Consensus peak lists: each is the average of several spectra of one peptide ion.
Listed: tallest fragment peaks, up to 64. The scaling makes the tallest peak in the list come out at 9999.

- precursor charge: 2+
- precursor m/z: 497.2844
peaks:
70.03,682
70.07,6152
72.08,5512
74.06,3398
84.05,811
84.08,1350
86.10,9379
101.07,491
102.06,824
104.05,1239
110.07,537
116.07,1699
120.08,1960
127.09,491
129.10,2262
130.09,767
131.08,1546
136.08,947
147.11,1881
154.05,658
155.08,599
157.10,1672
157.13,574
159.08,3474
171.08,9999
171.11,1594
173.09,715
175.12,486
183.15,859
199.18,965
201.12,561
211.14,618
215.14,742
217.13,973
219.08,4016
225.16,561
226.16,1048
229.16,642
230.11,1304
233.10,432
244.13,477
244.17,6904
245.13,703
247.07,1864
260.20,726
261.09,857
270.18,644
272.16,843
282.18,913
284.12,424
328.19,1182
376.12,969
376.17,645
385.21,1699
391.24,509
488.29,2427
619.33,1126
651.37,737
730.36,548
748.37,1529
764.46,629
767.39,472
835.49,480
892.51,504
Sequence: TGALDYLIK
Confidence in the match: firm, 99%
Modifications: none
Elemental formula: C46H76N10O14
Explained intensity: 29%
Cleavages seen: 6 of 8
Protein's organism: Escherichia coli
Interpreted peaks:
ion	m/z
y1+	147.11
y2+	260.20
y5+	651.37
y6+	764.46
y7+	835.49
y8+	892.51
b2+	159.08
b3+	230.11
y1-H2O+	129.10
y1-NH3+	130.09
a1+	74.06
a2+	131.08
imm. K-NH3	84.08
imm. L/I	86.10
imm. Y	136.08

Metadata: Material from Escherichia coli was analysed. Fragmentation mode: HCD.